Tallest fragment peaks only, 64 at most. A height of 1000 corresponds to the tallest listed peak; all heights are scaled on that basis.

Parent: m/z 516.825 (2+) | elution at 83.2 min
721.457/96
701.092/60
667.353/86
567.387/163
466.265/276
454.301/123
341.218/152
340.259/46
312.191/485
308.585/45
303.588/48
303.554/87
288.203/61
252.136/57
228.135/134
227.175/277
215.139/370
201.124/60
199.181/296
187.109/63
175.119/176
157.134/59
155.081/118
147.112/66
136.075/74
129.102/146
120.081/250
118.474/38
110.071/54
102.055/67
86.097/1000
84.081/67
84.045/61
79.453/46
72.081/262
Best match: LILNLPGPPV [firm]
Formula: C50H85N11O12; Calculated mass: 1031.6379 Da; Organism: Bos taurus; Measured neutral mass: 1031.635 Da
Peak labels: 72.081: imm. V, 86.097: imm. L/I, 155.081: int(PG), 199.181: a2+, 215.139: y2+, 227.175: b2+, 228.135: int(LN), 252.136: int(PGP), 312.191: y3+, 340.259: b3+, 341.218: int(ILN), 454.301: b4+, 466.265: y5+, 567.387: b5+, 721.457: b7+

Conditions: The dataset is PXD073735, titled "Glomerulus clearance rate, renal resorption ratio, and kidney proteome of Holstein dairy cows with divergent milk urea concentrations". Sampled organism(s): Bos taurus. Conditions of this sample: strain: German Holstein; material: kidney cortex and medulla; medium: total mixed ration, 15% crude protein. Proteins were cut into peptides with trypsin. Acquisition was done on Q Exactive HF.